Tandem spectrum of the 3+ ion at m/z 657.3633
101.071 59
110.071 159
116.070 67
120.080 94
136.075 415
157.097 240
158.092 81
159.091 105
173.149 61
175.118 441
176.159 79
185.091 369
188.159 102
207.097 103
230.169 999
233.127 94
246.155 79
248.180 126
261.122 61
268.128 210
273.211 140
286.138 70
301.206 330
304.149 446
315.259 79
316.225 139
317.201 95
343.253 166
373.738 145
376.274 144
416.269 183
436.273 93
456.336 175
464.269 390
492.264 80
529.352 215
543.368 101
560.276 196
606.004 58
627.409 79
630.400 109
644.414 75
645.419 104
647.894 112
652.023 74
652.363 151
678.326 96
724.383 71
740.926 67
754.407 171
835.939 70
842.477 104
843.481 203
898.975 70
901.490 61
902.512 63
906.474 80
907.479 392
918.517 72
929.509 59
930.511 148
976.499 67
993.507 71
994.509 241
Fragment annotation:
- 175.118: y1
- 316.225: y3²⁺
- 373.738: y4²⁺
- 918.517: y6
- 301.206: b1
- 464.269: b2
- 724.383: b4
- 158.092: y1-NH3
- 843.481: y5-H2O
- 901.490: y6-NH3
- 273.211: a1
- 436.273: a2
- 286.138: internal-IGD
- 101.071: Imm-Q
- 136.075: Imm-Y
- 230.169: cleaved tag
Putative IDs:
  [TMT6plex]-AYPYSQIGDDK[TMT6plex]VR (very high, 99%)
Mods: a TMT 6/10/11-plex tag on the N-terminus and a TMT 6/10/11-plex tag on K11 | Formula: C83[13C]8H142N20[15N]2O26 | Intensity explained: 37% | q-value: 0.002 | Protein's organism: Mus musculus | Order not fixed by the main ion series: P3-Y4, S5-I7, G8-D9, K11-V12

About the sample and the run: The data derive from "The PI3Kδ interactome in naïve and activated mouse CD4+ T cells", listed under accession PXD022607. The origin of the sample is Mus musculus. Experimental condition: material: CD4+ T cell blasts; extract: streptavidin affinity purification; mixed: p110δ-AviTag vs control pull-down, unstimulated vs TCR-stimulated. Enzymatic digestion was performed using trypsin. These are HCD spectra acquired on Q Exactive Plus.